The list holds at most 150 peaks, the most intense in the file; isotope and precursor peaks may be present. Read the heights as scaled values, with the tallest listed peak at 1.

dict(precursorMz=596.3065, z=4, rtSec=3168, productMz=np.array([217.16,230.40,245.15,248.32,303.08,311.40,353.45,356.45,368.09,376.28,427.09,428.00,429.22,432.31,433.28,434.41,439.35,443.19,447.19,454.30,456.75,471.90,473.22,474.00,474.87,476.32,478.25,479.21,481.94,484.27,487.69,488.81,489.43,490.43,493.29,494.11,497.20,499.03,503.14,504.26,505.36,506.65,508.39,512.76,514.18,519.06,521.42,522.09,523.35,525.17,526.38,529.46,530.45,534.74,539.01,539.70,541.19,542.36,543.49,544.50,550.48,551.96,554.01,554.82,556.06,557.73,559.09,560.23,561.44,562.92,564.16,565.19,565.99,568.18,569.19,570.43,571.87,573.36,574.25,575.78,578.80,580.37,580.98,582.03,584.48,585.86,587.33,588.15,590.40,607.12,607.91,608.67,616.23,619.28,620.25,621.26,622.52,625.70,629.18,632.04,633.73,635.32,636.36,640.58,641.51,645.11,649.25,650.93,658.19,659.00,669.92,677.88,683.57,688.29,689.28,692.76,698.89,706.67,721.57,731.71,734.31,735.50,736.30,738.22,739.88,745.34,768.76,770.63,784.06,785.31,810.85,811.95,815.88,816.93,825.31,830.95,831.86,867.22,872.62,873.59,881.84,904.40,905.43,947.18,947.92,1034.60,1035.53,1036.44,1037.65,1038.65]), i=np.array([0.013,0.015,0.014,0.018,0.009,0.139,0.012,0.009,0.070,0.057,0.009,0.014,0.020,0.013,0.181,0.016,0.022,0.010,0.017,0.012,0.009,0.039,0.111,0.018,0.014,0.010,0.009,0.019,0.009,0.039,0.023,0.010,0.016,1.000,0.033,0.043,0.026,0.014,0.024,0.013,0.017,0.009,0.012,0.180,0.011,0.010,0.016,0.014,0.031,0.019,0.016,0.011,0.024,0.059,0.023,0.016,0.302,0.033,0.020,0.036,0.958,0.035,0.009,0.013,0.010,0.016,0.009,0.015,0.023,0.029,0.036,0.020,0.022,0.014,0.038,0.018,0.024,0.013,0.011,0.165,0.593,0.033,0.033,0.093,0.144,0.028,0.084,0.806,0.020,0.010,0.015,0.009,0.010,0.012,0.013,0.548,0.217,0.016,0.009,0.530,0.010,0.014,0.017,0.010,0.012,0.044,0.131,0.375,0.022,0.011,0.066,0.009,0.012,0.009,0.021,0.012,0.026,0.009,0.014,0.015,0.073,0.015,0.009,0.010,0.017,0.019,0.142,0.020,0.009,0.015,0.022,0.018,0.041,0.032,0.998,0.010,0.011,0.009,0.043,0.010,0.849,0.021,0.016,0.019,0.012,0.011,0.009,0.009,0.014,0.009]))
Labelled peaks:
ion	m/z
y3 +SNR	376.28
y4 +G	433.28
y5 +G	490.43
y6 +M	621.26
y6(2+)	311.40
y7 +I	734.31
y9 +GL	904.40
b11(2+)	768.76
b11(3+)	512.76
b12(2+) +L	825.31
b12(3+)	550.48
b13(2+) +I	881.84
b13(3+)	588.15
b15(3+) +MG	650.93
y5-17	473.22
y11-18(2+)	575.78
b9-18(2+)	649.25
y4 M+1	434.41
y7 M+1	735.50
Candidate: [+229.1629]-ELMTHHVHTYGLIMGGSNR 99%
Monoisotopic mass: 2381.1935 Da
Precursor mass error: +1.4 ppm
Matched intensity: 61%
Backbone bonds with an ion: 7 of 18
Species: Homo sapiens
Measured neutral mass: 2381.197 Da
Residues whose order the peaks leave open: E1-Y10, S17-R19

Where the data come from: The sample is from Homo sapiens. The sample: material: cells; health: high grade serous ovarian cancer; extract: acetyl-lysine peptide enrichment (acetylome); multiplexed conditions: cell line pairs (platinum-sensitive and resistant), carboplatin 8 h, 24 h or vehicle, plus bridge channel. Enzyme: trypsin. Mass spectrometer: Orbitrap Fusion. Fragmentation method: CID. Fragments were measured at unit resolution, so match them within 0.5 m/z.